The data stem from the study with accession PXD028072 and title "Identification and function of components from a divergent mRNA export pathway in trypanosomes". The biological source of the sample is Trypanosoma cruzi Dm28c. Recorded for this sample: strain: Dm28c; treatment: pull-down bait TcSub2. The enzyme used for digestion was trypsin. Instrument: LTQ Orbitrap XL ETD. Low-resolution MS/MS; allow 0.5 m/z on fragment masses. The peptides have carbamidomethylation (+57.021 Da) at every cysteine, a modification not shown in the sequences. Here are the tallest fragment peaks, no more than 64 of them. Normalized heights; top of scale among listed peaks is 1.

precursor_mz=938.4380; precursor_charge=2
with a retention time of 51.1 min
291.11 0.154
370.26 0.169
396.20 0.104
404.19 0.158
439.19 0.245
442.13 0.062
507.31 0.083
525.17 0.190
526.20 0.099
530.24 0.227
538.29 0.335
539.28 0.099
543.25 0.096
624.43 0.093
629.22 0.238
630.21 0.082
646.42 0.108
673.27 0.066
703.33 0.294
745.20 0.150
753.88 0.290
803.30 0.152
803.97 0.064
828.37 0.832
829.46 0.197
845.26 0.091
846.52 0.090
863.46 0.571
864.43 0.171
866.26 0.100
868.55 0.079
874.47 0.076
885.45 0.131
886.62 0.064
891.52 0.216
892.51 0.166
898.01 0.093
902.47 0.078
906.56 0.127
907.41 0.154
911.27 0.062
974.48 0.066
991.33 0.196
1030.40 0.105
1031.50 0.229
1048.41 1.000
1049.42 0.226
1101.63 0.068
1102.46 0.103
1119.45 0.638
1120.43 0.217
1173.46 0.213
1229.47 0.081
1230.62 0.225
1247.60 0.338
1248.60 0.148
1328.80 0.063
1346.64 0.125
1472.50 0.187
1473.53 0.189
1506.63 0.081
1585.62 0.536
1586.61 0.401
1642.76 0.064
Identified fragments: y3 at 291.11; y4 at 404.19; y6 at 646.42; y7 at 703.33; y8 at 863.46; y9 at 991.33; y10 at 1048.41; y10^2 at 525.17; y11 at 1119.45; y12 at 1247.60; y12^2 at 624.43; y13 at 1346.64; y14 at 1506.63; y14^2 at 753.88; y15^2 at 803.30; b3 at 370.26; b4 at 530.24; b5 at 629.22; b7 at 828.37; b8 at 885.45; b10 at 1173.46; b13 at 1472.50; b14 at 1585.62; b15 at 1642.76; y8-H2O at 845.26; y9-NH3 at 974.48; y10-H2O at 1030.40; y10-NH3 at 1031.50; y11-H2O at 1101.63; y11-NH3 at 1102.46; y12-H2O at 1229.47; b5 iso1 at 630.21; b7 iso1 at 829.46; y8 iso1 at 864.43; b8 iso1 at 886.62; y10 iso1 at 1049.42; y11 iso1 at 1120.43; y12 iso1 at 1248.60; b13 iso1 at 1473.53; b14 iso1 at 1586.61
Possible sequences:
- (fo)-EIVCVQAGQCGNQIGSK | 90%
Modified residues: formylation on the N-terminus
Formula: C75H126N24O28S2
Theoretical neutral mass: 1874.8615 Da
Mass error: -0.0 ppm
Cleavages seen: 13 of 16
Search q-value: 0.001
Stretches of unproven order: E1-I2, N12-Q13, S16-K17